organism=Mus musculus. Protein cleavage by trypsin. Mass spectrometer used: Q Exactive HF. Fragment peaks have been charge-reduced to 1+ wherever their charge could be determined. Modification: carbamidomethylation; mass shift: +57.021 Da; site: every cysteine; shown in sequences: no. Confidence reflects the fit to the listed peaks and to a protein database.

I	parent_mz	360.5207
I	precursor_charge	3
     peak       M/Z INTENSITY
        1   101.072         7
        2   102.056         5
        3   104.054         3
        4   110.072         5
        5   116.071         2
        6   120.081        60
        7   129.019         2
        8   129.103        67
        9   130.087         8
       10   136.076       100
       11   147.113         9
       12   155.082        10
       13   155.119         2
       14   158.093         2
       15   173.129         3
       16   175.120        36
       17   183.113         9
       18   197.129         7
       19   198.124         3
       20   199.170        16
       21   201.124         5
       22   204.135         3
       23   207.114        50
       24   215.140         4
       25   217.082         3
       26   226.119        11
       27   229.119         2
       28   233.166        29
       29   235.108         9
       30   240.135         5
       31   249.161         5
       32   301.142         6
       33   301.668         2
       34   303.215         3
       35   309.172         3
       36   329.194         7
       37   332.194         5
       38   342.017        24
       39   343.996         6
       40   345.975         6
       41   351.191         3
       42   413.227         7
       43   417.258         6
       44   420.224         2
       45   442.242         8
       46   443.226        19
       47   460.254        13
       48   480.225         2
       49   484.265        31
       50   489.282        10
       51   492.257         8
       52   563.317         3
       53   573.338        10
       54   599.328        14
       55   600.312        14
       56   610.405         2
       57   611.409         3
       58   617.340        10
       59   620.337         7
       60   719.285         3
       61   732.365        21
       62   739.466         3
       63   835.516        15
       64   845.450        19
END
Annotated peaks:
| m/z | ion |
|---|---|
| 175.120 | y1 +R |
| 489.282 | y4 +KGE |
| 617.340 | y5 +Q |
| 309.172 | y5++ |
| 732.365 | y6 +D |
| 845.450 | y7 +L |
| 235.108 | b2 +AY |
| 158.093 | y1-NH3 |
| 599.328 | y5-H2O |
| 600.312 | y5-NH3 |
| 207.114 | a2 |
| 443.226 | int(QKGE) |
| 101.072 | imm Q |
| 102.056 | imm E |
| 136.076 | imm Y |
Rank 1: AYLDQKGER
Posterior probability: 99%
Modifications: none
Formula: C46H74N14O16
Error: -0.4 ppm
Explained intensity: 41%
From protein: Glycine dehydrogenase (decarboxylating), mitochondrial (Gldc, Q91W43)
Stretches of unproven order: A1-Y2, K6-E8